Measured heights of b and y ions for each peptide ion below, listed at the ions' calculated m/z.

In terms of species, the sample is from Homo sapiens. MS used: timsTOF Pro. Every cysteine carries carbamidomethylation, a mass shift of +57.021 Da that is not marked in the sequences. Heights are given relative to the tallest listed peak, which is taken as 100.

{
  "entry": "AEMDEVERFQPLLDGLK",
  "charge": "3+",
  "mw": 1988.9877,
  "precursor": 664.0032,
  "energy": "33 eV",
  "x": [317.218, 332.127, 378.237, 432.245, 447.154, 658.372, 675.265, 707.906, 755.466, 772.428, 829.941, 883.525, 895.461, 959.983, 960.409],
  "abundance": [36, 58, 78, 84, 58, 99, 45, 53, 82, 100, 76, 62, 78, 47, 37],
  "label": ["y3", "b3", "y7++", "y4", "b4", "y11++", "b6", "y12++", "y7", "y13++", "y14++", "y8", "y15++", "y16++", "b8"]
}

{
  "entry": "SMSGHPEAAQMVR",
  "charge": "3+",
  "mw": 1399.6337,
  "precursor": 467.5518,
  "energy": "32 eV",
  "x": [405.228, 451.232, 533.286, 604.324, 675.361, 804.403, 901.456],
  "abundance": [64, 100, 75, 76, 45, 95, 84],
  "label": ["y3", "y8++", "y4", "y5", "y6", "y7", "y8"]
}

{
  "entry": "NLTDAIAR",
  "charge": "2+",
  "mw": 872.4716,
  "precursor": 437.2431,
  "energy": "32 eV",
  "x": [359.240, 430.277, 545.304, 628.330, 646.352, 759.436],
  "abundance": [27, 33, 61, 42, 100, 37],
  "label": ["y3", "y4", "y5", "b6", "y6", "y7"]
}

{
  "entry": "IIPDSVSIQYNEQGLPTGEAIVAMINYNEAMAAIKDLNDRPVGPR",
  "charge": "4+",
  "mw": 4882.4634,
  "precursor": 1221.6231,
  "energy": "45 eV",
  "x": [625.356, 712.388, 825.472, 953.530, 984.010, 1065.542, 1116.594, 1122.563, 1179.105, 1244.625, 1280.144, 1329.678, 1359.679],
  "abundance": [60, 48, 45, 21, 83, 74, 59, 52, 100, 60, 61, 62, 42],
  "label": ["b6", "b7", "b8", "b9", "y18++", "y19++", "b10", "y20++", "y21++", "y22++", "y23++", "y24++", "b12"]
}

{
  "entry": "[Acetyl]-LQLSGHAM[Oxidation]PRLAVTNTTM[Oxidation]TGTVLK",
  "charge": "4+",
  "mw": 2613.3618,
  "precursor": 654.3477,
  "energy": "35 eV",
  "x": [359.265, 484.260, 678.357, 749.394, 767.414, 925.483],
  "abundance": [100, 75, 75, 51, 48, 73],
  "label": ["y3", "y9++", "b6", "b7", "b14++", "b17++"]
}

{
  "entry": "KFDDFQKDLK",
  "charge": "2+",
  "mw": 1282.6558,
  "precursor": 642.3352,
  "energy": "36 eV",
  "x": [260.197, 276.171, 375.224, 391.198, 503.319, 506.225, 631.377, 653.293, 778.446, 893.473, 909.446, 1008.500, 1024.473, 1137.557, 1155.568],
  "abundance": [10, 86, 20, 59, 44, 100, 55, 39, 57, 56, 20, 66, 47, 85, 41],
  "label": ["y2", "b2", "y3", "b3", "y4", "b4", "y5", "b5", "y6", "y7", "b7", "y8", "b8", "b9", "y9"]
}

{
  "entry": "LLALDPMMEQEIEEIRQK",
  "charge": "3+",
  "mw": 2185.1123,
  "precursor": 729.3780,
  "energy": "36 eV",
  "x": [227.175, 298.213, 411.297, 431.272, 526.324, 544.357, 651.338, 673.399, 716.859, 754.417, 802.442, 830.905, 885.457, 888.419, 915.526, 944.961, 980.479, 1037.021, 1044.568, 1172.627, 1301.670],
  "abundance": [36, 55, 25, 32, 32, 45, 33, 28, 32, 42, 80, 100, 29, 41, 59, 33, 86, 44, 16, 32, 18],
  "label": ["b2", "b3", "b4", "y3", "b5", "y4", "y10++", "y5", "y11++", "b7", "y6", "y13++", "b8", "y14++", "y7", "y15++", "y16++", "y17++", "y8", "y9", "y10"]
}

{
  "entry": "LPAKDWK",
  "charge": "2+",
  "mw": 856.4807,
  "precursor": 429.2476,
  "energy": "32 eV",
  "x": [333.192, 448.219, 525.303, 576.314, 647.351, 744.404],
  "abundance": [77, 100, 42, 33, 44, 89],
  "label": ["y2", "y3", "b5", "y4", "y5", "y6"]
}

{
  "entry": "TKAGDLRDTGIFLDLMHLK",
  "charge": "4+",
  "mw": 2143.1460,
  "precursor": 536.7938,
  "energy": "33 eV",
  "x": [230.150, 260.197, 301.187, 397.256, 508.262, 528.296, 564.804, 638.338, 641.380, 752.394, 756.407, 836.466, 869.491, 958.495, 999.527, 1015.517, 1016.560, 1128.601, 1129.644],
  "abundance": [21, 49, 57, 52, 79, 33, 70, 68, 100, 54, 53, 53, 76, 25, 28, 83, 42, 34, 43],
  "label": ["b2", "y2", "b3", "y3", "b10++", "y4", "b11++", "b12++", "y5", "b14++", "y6", "y14++", "y7", "b9", "b18++", "b10", "y8", "b11", "y9"]
}